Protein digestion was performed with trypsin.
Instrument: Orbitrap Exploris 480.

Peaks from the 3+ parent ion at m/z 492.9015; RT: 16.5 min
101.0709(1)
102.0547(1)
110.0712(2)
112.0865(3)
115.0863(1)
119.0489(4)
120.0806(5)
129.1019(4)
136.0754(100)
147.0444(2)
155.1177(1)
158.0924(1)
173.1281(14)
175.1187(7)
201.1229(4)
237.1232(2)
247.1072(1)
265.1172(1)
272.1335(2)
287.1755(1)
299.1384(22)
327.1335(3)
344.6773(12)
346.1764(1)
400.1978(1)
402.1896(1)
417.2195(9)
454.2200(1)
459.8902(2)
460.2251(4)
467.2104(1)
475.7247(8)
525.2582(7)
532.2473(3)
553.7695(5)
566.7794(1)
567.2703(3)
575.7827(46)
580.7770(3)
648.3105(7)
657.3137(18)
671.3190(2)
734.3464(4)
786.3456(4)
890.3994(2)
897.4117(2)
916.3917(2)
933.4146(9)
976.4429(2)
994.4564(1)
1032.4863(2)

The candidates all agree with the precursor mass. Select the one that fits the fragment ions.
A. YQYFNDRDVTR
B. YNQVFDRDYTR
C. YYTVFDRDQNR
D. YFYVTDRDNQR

(C)
b and y ions matched in the spectrum: 2 for A, 2 for B, 10 for C and 6 for D.

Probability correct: 0.99
Ion assignments: 101.07 immonium Q | 112.09 immonium R-NH3 | 120.08 immonium F | 136.08 immonium Y | 158.09 y1-NH3 | 173.13 int(TV-CO) | 175.12 y1 | 201.12 int(TV) | 237.12 int(YT-CO) | 247.11 int(YT-H2O) | 265.12 int(YT) | 272.13 y2-NH3 | 299.14 a2 | 327.13 b2 | 344.68 y5^2+ | 400.20 y3-NH3 | 402.19 y6^2+ | 417.22 y3 | 467.21 y7-NH3^2+ | 475.72 y7^2+ | 525.26 y8^2+ | 532.25 y4 | 566.78 y9-H2O^2+ | 567.27 y9-NH3^2+ | 575.78 y9^2+ | 648.31 y10-H2O^2+ | 657.31 y10^2+ | 671.32 y5-NH3 | 786.35 y6-NH3 | 933.41 y7-NH3 | 1032.49 y8-NH3